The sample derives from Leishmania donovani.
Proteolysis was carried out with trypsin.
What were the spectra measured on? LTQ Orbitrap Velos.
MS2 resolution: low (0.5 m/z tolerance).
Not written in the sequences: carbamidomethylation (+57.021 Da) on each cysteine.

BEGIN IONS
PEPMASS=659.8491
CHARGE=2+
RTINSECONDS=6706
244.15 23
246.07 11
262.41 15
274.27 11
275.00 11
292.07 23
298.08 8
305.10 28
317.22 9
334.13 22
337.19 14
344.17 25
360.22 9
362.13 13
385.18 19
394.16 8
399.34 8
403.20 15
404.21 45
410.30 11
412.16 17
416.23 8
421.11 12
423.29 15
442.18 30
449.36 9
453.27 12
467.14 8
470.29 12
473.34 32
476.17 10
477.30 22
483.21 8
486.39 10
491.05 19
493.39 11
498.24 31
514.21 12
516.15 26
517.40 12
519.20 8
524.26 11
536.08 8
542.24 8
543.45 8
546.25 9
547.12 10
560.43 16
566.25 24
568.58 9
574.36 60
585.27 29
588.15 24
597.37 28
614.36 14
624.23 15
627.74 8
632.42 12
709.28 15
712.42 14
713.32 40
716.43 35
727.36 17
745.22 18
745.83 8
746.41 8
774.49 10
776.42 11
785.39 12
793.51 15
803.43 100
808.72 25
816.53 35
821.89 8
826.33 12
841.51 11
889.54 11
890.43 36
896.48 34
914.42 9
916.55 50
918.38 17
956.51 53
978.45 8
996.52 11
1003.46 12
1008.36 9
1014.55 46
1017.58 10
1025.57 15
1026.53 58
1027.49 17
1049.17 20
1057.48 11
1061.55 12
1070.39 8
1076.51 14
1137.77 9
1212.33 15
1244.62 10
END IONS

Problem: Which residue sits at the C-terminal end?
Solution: Lysine (K)

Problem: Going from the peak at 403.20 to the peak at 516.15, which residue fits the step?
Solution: The step is 112.95; leucine or isoleucine (L/I) has residue mass 113.08 and matches it.

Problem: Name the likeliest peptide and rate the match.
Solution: DDATLSAAGLVTGK
Estimated probability: 99%
Alternatives: none close

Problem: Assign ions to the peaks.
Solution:
mz,ion
305.10,y3+
385.18,b4-H2O+
403.20,b4+
404.21,y4+
498.24,b5-H2O+
516.15,b5+
536.08,y12-H2O++
574.36,y6+
585.27,b6-H2O+
716.43,y8+
727.36,b8-H2O+
785.39,y9-H2O+
803.43,y9+
916.55,y10+
996.52,b11-H2O+
1014.55,b11+
1017.58,y11+

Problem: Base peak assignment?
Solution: mz=803.43; ion=y9+; description=the last 9 residues (SAAGLVTGK), charge 1+

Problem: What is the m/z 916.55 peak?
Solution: m/z 916.55 is labelled y10+, which refers to the last 10 residues (LSAAGLVTGK), charge 1+.